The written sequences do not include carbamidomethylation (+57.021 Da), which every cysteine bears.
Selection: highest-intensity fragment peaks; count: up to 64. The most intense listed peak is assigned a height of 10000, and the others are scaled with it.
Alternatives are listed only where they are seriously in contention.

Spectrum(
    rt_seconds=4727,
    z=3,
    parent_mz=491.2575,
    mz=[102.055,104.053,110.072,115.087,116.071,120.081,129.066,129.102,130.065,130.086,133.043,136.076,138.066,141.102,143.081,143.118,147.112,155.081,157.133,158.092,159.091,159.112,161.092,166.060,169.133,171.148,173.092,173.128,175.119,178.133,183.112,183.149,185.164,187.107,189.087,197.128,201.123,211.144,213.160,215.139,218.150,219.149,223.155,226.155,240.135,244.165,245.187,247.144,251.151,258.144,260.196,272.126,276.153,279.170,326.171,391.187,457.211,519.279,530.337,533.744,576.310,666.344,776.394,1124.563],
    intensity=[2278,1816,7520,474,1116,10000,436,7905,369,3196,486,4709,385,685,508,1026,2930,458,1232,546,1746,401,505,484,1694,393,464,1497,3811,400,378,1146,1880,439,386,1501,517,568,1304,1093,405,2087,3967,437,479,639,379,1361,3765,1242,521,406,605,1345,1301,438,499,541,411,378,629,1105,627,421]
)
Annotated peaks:
147.112 y1 +K
276.153 y2 +E
391.187 y3 +D
519.279 y4 +K
666.344 y5 +F
1124.563 y9
251.151 b2 +HL
576.310 b5 +PVE
129.102 y1-H2O
130.086 y1-NH3
258.144 y2-H2O
223.155 a2
169.133 internal-PV-CO
183.149 internal-LP-CO
197.128 internal-PV
211.144 internal-LP
219.149 internal-VF-CO
247.144 internal-VF
326.171 internal-PVE
457.211 internal-PVEM
102.055 imm(E)
104.053 imm(M)
110.072 imm(H)
120.081 imm(F)
Best candidate: HLPVEMVFKDEK, probability 99%
Mods: none; Elemental formula: C67H106N16O19S; Theoretical neutral mass: 1470.7541 Da; Error: -2.3 ppm; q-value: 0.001; From protein: Large ribosomal subunit protein uL6 alpha-beta domain-containing protein (PANT1444_LOCUS13911, A0A7S0HTH0); Protein positions: 58-69; Protein's organism: Phaeocystis antarctica; Measured neutral mass: 1470.751 Da

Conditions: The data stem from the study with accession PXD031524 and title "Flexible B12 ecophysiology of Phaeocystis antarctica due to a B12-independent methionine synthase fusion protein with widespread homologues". The sample under study is from Phaeocystis antarctica. Cleavage enzyme: trypsin. Source instrument: Q Exactive.